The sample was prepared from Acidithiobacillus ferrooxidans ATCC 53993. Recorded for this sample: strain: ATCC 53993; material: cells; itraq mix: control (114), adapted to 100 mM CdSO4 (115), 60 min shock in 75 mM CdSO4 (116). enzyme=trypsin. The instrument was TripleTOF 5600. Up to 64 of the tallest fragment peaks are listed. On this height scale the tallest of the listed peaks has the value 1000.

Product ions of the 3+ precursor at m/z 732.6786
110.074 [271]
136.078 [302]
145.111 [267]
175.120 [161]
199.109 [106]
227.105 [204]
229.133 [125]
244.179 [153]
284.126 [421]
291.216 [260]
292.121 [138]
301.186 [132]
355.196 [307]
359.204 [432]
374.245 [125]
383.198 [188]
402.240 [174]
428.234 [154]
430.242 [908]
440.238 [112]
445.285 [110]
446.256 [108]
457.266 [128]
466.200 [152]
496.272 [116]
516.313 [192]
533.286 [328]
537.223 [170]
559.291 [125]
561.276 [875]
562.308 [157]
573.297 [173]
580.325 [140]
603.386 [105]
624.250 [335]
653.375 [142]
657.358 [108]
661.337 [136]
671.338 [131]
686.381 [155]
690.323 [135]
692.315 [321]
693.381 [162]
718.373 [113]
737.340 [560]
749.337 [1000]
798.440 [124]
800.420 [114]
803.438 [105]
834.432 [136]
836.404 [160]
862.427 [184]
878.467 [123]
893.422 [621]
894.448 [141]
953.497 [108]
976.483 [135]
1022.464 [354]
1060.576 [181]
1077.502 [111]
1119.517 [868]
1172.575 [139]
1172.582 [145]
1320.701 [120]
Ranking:
1. (itraq4)-VDAMMGIGGTPEGVISAC(mmts)AAR	99%
PTMs: an iTRAQ 4-plex tag on the N-terminus and methylthio (MMTS) blocking on C18
Molecular formula: C87[13C]3H154N25[15N]O29S4
Monoisotopic mass: 2195.0329 Da
Precursor error: -8.6 ppm
Explained intensity: 54%
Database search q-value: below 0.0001
From protein: Fructose-1,6-bisphosphatase (glpX, A0A2W1K1G0)
Protein positions: 204-224
Organism: Acidithiobacillus ferrooxidans
Residues the ladder does not order: A17-A20
Identified fragments: y(1) at 175.12; y(2)-NH3 at 229.13; b(1) at 244.18; b(2) at 359.20; a(3) at 402.24; b(3) at 430.24; int PEGVI at 496.27; a(4) at 533.29; y(5) at 537.22; b(4) at 561.28; y(6) at 624.25; b(5) at 692.32; y(7) at 737.34; b(6) at 749.34; y(8) at 836.40; b(7) at 862.43; y(9) at 893.42; b(9) at 976.48; y(10) at 1022.46; b(10) at 1077.50; y(11) at 1119.52